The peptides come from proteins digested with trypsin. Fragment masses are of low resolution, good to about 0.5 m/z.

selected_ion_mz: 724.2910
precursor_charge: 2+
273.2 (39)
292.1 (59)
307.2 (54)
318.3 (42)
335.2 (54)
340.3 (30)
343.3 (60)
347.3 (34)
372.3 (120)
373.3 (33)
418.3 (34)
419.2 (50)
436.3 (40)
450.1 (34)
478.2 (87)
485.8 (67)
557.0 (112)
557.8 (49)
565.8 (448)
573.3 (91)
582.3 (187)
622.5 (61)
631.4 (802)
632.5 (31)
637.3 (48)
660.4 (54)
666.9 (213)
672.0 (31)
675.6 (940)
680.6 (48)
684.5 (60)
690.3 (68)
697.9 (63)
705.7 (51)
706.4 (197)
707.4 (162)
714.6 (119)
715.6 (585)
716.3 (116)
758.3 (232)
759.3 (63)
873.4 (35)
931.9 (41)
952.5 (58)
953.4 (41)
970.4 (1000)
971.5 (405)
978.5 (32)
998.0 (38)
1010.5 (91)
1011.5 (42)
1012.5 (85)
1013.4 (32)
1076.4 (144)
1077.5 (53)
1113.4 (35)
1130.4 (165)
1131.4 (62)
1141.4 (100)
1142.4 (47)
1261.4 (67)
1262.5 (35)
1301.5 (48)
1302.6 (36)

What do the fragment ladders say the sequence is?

In neutral form, the 2+ precursor at m/z 724.2910 has a mass of 1446.567 Da.

y ladder as read from the C-terminus, with water plus a proton (19.018) as the base:
y2 307.2: +288.2 = a gap, perhaps C(+57.02) + K/Q
y3 436.3: +129.1 = E
y4 573.3: +137.0 = H
y6 758.3: +185.0 = a gap, perhaps A + N, or G + K/Q
y7 873.4: +115.1 = D
y8 970.4: +97.0 = P
y9 1130.4: +160.0 = C(+57.02)
y10 1261.4: +131.0 = M
Delta (MH+ - last y): 186.2 = a gap, perhaps W, or A + D, or E + G, or S + V

The b series is read from the N-terminus and starts from a proton (1.007):
b? 478.2: +477.2 = a gap of unknown composition
b? 690.3: +212.1 = a gap, perhaps D + P, or L/I + V
b? 1012.5: +322.2 = a gap of unknown composition
b? 1141.4: +128.9 = E
b? 1301.5: +160.1 = C(+57.02)
From: last b ion; to: whole peptide (MH+ - H2O); difference: 128.1 = K/Q

Reading, N- to C-terminus: [gap 186.2]MC[Carbamidomethyl]PD[gap 185.0]HEC[Carbamidomethyl](K/Q) (unresolved stretches are given as masses).

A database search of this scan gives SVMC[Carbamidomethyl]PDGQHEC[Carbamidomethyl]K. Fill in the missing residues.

186.2 = SV (calculated 186.100)
185.0 = GQ (calculated 185.080)
The peptide's calculated mass is 1446.569 Da.

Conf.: 99%
Peaks accounted for: 307.2 is y2+ | 436.3 is y3+ | 573.3 is y4+ | 758.3 is y6+ | 873.4 is y7+ | 970.4 is y8+ | 485.8 is y8++ | 1130.4 is y9+ | 565.8 is y9++ | 1261.4 is y10+ | 631.4 is y10++ | 478.2 is b4+ | 690.3 is b6+ | 1012.5 is b9+ | 1141.4 is b10+ | 1301.5 is b11+ | 419.2 is y3-NH3+ | 557.0 is y9-H2O++ | 450.1 is a4+ | 715.6 is prec-H2O++ | 759.3 is y6+ isotope | 971.5 is y8+ isotope | 1013.4 is b9+ isotope | 1131.4 is y9+ isotope | 1142.4 is b10+ isotope | 1262.5 is y10+ isotope | 1302.6 is b11+ isotope